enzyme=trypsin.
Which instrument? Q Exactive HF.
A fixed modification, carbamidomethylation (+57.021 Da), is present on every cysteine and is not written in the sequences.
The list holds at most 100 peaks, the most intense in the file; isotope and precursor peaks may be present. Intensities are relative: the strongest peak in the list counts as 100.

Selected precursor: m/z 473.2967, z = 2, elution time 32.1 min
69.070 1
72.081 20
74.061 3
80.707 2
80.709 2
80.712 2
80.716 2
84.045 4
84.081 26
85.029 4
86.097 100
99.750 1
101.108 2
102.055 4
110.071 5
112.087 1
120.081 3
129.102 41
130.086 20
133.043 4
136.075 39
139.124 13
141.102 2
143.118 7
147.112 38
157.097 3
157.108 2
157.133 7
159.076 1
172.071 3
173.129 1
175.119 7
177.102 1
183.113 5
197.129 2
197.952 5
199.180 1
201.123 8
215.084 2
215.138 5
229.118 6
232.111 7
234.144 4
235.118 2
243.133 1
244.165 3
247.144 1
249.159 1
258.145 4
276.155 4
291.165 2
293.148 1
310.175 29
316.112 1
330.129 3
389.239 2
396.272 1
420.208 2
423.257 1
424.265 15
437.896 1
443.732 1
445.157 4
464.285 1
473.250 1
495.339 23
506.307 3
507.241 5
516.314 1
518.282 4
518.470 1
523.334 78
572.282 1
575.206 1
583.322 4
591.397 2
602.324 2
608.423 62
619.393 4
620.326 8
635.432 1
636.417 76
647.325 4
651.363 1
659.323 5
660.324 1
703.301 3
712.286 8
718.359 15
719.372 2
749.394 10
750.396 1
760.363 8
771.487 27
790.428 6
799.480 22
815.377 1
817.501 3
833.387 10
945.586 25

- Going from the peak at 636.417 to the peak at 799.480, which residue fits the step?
  The two peaks differ by 163.063; this matches tyrosine (Y), residue mass 163.063.

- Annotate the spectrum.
  86.097 -> imm. L/I | 523.334 -> b5 | 636.417 -> b6 | 608.423 -> a6 | 129.102 -> y1-H2O | 136.075 -> imm. Y | 147.112 -> y1 | 310.175 -> y2 | 771.487 -> a7 | 84.081 -> imm. K-NH3 | 945.586 -> p | 495.339 -> a5 | 799.480 -> b7 | 130.086 -> y1-NH3 | 72.081 -> imm. V | 424.265 -> b4 | 619.393 -> b6-NH3 | 506.307 -> b5-NH3 | 101.108 -> imm. K | 112.087 -> imm. R-NH3 | 396.272 -> a4 | 423.257 -> y3 | 293.148 -> y2-NH3

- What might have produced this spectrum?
  1. RGPIVIYK [90%]
Probably co-isolated: LDAEEIEK (2+, m/z 473.74): 229.118 -> b2 | 276.155 -> y2 | 389.239 -> y3 | 518.282 -> y4 | 647.325 -> y5 | 718.359 -> y6 | 833.387 -> y7